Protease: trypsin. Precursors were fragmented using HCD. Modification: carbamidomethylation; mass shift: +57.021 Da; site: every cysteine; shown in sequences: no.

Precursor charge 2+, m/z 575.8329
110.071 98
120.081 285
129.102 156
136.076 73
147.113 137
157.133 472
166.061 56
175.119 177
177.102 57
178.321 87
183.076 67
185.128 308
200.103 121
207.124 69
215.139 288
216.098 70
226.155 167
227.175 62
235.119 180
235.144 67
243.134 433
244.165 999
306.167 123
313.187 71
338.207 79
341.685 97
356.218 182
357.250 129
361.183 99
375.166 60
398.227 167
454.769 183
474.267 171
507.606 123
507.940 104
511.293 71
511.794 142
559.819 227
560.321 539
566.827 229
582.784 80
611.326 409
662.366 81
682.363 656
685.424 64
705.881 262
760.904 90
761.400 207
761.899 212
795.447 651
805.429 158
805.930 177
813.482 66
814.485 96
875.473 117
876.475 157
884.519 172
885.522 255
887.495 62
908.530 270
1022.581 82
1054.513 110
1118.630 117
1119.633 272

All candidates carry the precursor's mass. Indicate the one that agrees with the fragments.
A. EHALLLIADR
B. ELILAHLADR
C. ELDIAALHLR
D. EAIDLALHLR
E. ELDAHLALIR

The answer is B. Tally of matched b and y ions: 3 for A, 13 for B, 4 for C, 1 for D and 4 for E.

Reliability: 99%
Assigned peaks:
110.071 → Imm-H
175.119 → y(1)
215.139 → a(2)
243.134 → b(2)
306.167 → y(5)++
338.207 → b(3)-H2O
341.685 → y(6)++
356.218 → b(3)
361.183 → y(3)
398.227 → y(7)++
454.769 → y(8)++
474.267 → y(4)
566.827 → precursor-H2O++
611.326 → y(5)
682.363 → y(6)
795.447 → y(7)
908.530 → y(8)